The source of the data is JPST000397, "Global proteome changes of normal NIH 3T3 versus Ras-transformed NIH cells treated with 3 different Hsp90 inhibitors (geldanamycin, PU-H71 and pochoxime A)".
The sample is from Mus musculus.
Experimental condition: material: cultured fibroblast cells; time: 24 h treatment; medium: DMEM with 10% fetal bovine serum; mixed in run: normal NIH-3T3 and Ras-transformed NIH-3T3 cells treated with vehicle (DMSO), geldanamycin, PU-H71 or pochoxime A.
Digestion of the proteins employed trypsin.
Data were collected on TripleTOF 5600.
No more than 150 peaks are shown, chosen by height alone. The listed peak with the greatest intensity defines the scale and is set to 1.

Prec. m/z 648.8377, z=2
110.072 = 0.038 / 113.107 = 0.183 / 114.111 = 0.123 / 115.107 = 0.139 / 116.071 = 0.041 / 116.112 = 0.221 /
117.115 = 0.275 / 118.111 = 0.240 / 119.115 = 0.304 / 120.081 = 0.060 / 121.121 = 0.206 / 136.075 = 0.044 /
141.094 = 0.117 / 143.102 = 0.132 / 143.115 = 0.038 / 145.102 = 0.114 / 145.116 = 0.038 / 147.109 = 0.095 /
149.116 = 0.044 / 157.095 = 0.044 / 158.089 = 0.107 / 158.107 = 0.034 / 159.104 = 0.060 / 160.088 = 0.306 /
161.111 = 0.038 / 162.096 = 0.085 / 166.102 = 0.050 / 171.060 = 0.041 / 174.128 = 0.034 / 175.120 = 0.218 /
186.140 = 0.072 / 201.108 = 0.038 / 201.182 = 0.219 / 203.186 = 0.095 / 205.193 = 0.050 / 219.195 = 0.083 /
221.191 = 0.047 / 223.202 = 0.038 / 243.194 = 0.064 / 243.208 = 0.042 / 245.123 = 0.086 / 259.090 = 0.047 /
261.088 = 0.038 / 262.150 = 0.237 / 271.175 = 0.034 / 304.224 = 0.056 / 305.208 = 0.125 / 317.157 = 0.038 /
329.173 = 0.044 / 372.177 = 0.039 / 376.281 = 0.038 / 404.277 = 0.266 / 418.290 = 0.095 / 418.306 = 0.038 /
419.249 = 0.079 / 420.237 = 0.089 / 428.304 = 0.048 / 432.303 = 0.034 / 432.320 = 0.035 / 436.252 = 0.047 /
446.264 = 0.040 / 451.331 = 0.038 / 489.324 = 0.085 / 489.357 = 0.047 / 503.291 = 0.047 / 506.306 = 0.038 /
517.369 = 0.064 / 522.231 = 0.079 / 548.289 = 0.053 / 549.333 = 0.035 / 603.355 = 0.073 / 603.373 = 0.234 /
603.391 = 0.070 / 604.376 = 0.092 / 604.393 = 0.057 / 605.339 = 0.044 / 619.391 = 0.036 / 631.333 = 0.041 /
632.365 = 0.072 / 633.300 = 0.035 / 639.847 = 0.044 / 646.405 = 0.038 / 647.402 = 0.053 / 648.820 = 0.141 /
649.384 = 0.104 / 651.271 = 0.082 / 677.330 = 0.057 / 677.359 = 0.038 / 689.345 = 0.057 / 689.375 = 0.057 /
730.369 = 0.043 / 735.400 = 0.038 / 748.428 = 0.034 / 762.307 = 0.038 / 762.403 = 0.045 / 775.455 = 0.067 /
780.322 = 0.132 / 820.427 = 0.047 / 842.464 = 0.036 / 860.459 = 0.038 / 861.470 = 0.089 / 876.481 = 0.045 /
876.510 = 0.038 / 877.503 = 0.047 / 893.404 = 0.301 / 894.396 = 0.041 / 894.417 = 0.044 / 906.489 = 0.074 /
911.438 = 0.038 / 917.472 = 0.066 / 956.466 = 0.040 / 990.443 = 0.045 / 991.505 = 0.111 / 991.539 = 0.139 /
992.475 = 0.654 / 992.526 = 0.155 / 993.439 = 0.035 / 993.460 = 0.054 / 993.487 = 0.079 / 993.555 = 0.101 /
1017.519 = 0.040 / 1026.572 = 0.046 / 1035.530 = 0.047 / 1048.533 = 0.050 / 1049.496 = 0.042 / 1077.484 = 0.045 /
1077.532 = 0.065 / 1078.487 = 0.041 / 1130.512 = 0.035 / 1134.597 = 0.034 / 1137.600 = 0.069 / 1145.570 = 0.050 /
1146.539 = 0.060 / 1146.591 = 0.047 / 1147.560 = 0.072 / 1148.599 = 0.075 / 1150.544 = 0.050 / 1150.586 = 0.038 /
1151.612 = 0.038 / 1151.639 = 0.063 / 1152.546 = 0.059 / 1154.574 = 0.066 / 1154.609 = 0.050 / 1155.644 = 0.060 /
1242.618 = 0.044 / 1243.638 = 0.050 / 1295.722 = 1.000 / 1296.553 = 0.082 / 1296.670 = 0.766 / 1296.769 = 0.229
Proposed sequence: (+304.21)-VLEEMESR [0.99]
Modified residues: an iTRAQ 8-plex tag on the N-terminus
Calculated mass: 1295.6698 Da
Matched intensity: 32%
Source protein: Protein lin-7 homolog C (Lin7c, O88952)
Position in protein: 177-184
Neutral mass: 1295.661 Da
Annotated peaks:
reporter	113.107
reporter	114.111
reporter	115.107
reporter	116.112
reporter	117.115
reporter	118.111
reporter	119.115
reporter	121.121
y1-NH3	158.089
y1	175.120
y2-NH3	245.123
y2	262.150
a1	376.281
b1	404.277
b2	517.369
y4	522.231
p-H2O²⁺	639.847
b3	646.405
y5	651.271
y6-H2O	762.307
b4	775.455
y6	780.322
y7	893.404
b5	906.489
b6-H2O	1017.519
b6	1035.530
p	1296.670
Likely interfering peptide: (+304.21)-LANPPPMVEGEGLASR/3 at m/z 648.02, with y5 503.291, b3 603.373, y9 917.472, y12 1242.618